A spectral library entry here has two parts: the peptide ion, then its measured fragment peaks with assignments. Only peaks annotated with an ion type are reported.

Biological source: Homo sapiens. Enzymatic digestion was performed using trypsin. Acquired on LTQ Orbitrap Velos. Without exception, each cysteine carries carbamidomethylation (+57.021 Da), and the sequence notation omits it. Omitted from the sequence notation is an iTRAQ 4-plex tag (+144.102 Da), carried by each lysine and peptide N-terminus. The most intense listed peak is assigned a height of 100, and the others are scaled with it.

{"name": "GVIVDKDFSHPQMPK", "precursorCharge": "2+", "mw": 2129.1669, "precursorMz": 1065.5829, "peaks": [[110.070, 7, "immonium H"], [145.107, 11, "cleaved tag"], [174.133, 5, "a1"], [198.123, 2, "int PQ-CO"], [202.130, 20, "b1"], [226.117, 18, "int PQ"], [235.117, 2, "int HP"], [273.203, 23, "a2"], [291.213, 36, "y1"], [301.198, 50, "b2"], [357.154, 2, "int PQM"], [370.255, 4, "y2-H2O"], [386.289, 10, "a3"], [388.265, 100, "y2"], [414.281, 29, "b3"], [501.293, 2, "y3-H2O"], [503.260, 3, "int DKD"], [508.303, 5, "b7 2+"], [513.348, 4, "b4"], [519.305, 12, "y3"], [535.298, 2, "int KDF"], [602.323, 3, "int VDKD"], [616.349, 2, "b9-H2O 2+"], [628.375, 10, "b5"], [630.338, 4, "y4-NH3"], [744.417, 12, "y5"], [900.570, 3, "b6"], [1015.598, 6, "b7"]]}
P(correct): 99%

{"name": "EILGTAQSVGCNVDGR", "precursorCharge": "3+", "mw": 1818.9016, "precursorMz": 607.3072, "peaks": [[145.107, 16, "cleaved tag"], [175.119, 12, "y1"], [218.060, 8, "int GC"], [232.141, 50, "y2"], [274.152, 17, "b1"], [347.167, 13, "y3"], [387.238, 25, "b2"], [446.238, 11, "y4"], [500.322, 30, "b3"], [557.342, 25, "b4"], [560.279, 21, "y5"], [640.379, 58, "b5-H2O"], [658.391, 28, "b5"], [711.417, 22, "b6-H2O"], [712.429, 8, "b6-H2O iso1"], [720.309, 16, "y6"], [729.427, 17, "b6"], [760.307, 7, "y7-NH3"], [777.331, 100, "y7"], [876.399, 15, "y8"], [926.506, 11, "b8-H2O"], [963.434, 14, "y9"]]}
P(correct): 99%